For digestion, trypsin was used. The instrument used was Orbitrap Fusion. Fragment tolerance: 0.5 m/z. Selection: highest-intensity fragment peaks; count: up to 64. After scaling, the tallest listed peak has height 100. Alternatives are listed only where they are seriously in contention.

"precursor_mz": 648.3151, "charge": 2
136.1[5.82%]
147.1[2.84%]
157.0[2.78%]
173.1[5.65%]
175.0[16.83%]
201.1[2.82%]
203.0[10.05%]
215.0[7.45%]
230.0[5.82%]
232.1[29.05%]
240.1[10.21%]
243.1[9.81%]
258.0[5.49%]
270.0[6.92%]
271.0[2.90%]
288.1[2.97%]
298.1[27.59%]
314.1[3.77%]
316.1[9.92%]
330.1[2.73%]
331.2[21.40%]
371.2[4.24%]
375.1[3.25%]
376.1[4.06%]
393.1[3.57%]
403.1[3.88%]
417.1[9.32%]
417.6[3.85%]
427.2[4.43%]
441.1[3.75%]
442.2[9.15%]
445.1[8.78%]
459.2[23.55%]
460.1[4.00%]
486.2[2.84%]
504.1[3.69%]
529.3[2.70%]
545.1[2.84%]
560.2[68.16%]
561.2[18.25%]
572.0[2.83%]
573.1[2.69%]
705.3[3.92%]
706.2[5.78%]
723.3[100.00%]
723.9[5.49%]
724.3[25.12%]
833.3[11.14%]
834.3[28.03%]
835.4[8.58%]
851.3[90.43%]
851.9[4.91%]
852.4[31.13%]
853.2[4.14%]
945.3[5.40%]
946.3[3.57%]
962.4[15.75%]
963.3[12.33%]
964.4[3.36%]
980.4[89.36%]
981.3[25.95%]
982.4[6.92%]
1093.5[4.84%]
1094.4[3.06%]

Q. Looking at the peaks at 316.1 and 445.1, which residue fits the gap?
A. The spacing comes out at 129.0. That corresponds to glutamate (E), residue mass 129.0.

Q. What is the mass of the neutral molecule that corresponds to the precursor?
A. 1294.616 Da, from (m/z − 1.00728) × 2.

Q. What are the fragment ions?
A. y2+ +GR (232.1), y3+ +V (331.2), y4+ +Q (459.2), y5+ +T (560.2), y6+ +Y (723.3), y7+ +Q (851.3), y8+ +E (980.4), b2+ +DS (203.0), b3+ +I (316.1), b4+ +E (445.1), b5+ +Q (573.1), y1-H2O+ (157.0), y2-NH3+ (215.0), y3-NH3+ (314.1), y4-H2O+ (441.1), y4-NH3+ (442.2), y6-H2O+ (705.3), y6-NH3+ (706.2), y7-H2O+ (833.3), y7-NH3+ (834.3), y8-H2O+ (962.4), b3-H2O+ (298.1), b4-H2O+ (427.2), a3+ (288.1), a4+ (417.1), y1+ or a2+ (175.0), immonium Y (136.1), y4+ iso1 (460.1), y5+ iso1 (561.2), y7-NH3+ iso1 (835.4), y8+ iso1 (981.3)

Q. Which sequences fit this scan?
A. DSIEQYTQVGR - almost certain, 99%

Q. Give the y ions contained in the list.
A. y2, y3, y4, y5, y6, y7 and y8.